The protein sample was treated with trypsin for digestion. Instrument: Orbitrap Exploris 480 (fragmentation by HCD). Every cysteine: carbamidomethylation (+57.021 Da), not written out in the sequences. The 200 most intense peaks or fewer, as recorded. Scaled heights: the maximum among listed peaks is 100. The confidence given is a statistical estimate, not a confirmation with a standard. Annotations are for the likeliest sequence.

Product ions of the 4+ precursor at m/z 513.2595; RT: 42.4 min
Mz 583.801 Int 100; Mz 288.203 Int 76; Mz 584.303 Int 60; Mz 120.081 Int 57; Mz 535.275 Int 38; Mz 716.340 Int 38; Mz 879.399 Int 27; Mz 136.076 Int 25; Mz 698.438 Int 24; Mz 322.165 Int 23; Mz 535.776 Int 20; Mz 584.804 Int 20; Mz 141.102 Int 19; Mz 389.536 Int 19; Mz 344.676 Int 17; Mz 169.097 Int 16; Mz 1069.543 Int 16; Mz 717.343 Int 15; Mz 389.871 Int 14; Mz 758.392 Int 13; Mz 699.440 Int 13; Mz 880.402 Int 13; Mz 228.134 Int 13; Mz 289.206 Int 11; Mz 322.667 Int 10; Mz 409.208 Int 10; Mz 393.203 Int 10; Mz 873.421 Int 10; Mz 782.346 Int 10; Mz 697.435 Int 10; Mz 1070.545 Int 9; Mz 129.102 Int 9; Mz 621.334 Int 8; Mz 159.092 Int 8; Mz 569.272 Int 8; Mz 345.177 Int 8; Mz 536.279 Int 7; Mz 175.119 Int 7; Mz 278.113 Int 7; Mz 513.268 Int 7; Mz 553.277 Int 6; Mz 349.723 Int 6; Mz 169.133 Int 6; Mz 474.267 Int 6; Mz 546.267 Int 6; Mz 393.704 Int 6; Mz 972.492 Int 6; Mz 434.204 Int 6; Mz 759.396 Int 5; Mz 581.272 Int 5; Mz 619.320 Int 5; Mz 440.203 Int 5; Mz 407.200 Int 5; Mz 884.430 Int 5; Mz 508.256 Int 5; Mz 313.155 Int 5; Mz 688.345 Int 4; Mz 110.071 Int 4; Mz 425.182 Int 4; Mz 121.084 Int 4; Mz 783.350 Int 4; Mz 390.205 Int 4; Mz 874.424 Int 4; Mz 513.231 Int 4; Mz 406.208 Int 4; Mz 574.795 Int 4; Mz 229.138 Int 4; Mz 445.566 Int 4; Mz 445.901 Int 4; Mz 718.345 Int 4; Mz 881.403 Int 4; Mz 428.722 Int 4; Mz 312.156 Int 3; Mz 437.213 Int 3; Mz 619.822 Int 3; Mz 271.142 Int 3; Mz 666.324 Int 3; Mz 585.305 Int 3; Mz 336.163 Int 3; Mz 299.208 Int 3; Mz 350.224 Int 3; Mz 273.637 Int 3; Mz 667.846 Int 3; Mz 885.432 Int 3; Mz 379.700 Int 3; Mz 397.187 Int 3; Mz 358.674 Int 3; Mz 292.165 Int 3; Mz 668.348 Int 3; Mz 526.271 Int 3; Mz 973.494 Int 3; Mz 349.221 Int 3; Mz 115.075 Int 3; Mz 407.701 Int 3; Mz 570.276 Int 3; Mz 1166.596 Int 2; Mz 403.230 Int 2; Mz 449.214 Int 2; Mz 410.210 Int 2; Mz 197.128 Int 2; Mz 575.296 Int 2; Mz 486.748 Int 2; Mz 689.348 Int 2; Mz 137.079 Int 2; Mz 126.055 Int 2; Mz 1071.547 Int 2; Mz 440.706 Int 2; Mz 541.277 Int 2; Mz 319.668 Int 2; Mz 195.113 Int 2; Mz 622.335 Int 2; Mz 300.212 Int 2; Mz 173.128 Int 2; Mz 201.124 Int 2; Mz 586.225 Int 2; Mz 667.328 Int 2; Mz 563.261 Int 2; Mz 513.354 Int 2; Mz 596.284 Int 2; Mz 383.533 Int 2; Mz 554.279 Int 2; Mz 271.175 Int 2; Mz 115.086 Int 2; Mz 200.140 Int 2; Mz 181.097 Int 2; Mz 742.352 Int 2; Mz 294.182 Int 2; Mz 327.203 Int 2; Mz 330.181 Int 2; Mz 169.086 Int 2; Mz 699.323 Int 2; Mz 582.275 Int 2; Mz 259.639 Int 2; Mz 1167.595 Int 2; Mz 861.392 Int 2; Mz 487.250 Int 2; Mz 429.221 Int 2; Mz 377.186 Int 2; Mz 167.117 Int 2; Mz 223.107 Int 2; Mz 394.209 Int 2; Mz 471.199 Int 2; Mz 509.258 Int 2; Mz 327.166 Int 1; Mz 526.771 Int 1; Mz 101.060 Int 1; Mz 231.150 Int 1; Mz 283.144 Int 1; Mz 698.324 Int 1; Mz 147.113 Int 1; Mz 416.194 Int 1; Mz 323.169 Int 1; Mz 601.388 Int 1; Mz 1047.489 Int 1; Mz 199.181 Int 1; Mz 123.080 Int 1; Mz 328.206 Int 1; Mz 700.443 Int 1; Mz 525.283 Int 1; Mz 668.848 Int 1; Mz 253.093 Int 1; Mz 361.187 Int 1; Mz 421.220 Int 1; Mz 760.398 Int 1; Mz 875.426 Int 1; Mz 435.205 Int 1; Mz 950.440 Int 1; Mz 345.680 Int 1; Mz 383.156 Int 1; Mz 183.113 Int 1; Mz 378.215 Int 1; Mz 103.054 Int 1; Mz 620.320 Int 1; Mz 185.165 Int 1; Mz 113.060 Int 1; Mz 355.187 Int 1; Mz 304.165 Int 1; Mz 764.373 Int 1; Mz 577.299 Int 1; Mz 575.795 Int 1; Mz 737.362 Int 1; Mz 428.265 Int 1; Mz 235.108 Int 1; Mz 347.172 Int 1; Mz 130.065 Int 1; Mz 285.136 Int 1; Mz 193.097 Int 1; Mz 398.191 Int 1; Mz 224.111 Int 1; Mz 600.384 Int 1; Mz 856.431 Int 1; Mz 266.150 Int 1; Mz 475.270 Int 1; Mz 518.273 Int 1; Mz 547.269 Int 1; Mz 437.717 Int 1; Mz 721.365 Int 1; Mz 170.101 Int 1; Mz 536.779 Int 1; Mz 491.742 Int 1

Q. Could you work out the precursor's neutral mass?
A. 2049.009 Da. Working: subtract the proton mass 1.00728 from the m/z, then multiply by 4.

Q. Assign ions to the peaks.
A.
110.071 imm. H
120.081 imm. F
121.084 imm. F M+1
136.076 imm. Y
137.079 imm. Y M+1
141.102 internal PA-28
167.117 internal PP-28
169.097 internal PA
169.133 internal PV-28
170.101 internal PA M+1
175.119 y1
195.113 internal PP
197.128 internal PV
253.093 internal DH
266.150 internal PAP
271.175 y2-17
278.113 internal GGY
285.136 b5^2+
288.203 y2
289.206 y2 M+1
292.165 b2
294.182 internal PPV
312.156 internal PVD
358.674 b6^2+
378.215 a4
379.700 y6^2+
389.536 y10^3+
389.871 y10^3+ M+1
390.205 y10^3+ M+2
403.230 y3
406.208 b4
407.200 b7^2+
407.701 b7^2+ M+1
409.208 internal PPVD
410.210 internal PPVD M+1
425.182 internal GGYF
434.204 b8-17^2+
437.213 y7^2+
437.717 y7^2+ M+1
445.566 y12^3+
445.901 y12^3+ M+1
449.214 internal PVDH
471.199 internal DHFA
474.267 y4
475.270 y4 M+1
486.748 y8^2+
487.250 y8^2+ M+1
526.271 y9-18^2+
526.771 y9-18^2+ M+1
535.275 y9^2+
535.776 y9^2+ M+1
536.279 y9^2+ M+2
536.779 y9^2+ M+3
541.277 a5
546.267 internal PPVDH
547.269 internal PPVDH M+1
569.272 b5
570.276 b5 M+1
574.795 y10-18^2+
575.296 y10-18^2+ M+1
575.795 y10-18^2+ M+2
577.299 internal PAPPVD
583.801 y10^2+
584.303 y10^2+ M+1
584.804 y10^2+ M+2
585.305 y10^2+ M+3
596.284 internal PVDHF
619.320 y11^2+
619.822 y11^2+ M+1
620.320 y11^2+ M+2
621.334 y5
622.335 y5 M+1
667.846 y12^2+
668.348 y12^2+ M+1
668.848 y12^2+ M+2
688.345 a6
689.348 a6 M+1
698.324 b6-18
716.340 b6
717.343 b6 M+1
718.345 b6 M+2
758.392 y6
759.396 y6 M+1
760.398 y6 M+2
856.431 a8
873.421 y7
874.424 y7 M+1
875.426 y7 M+2
884.430 b8
885.432 b8 M+1
972.492 y8
973.494 y8 M+1
1069.543 y9
1070.545 y9 M+1
1071.547 y9 M+2
1166.596 y10
1167.595 y10 M+1

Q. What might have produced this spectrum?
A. YKGGYFPAPPVDHFADLR
Assignment confidence: 0.99
Alternatives: none found
Probable co-eluting peptide: GGLVPGALLAR (2+), giving b3 228.134, b4 327.203, y6 600.384, y7 697.435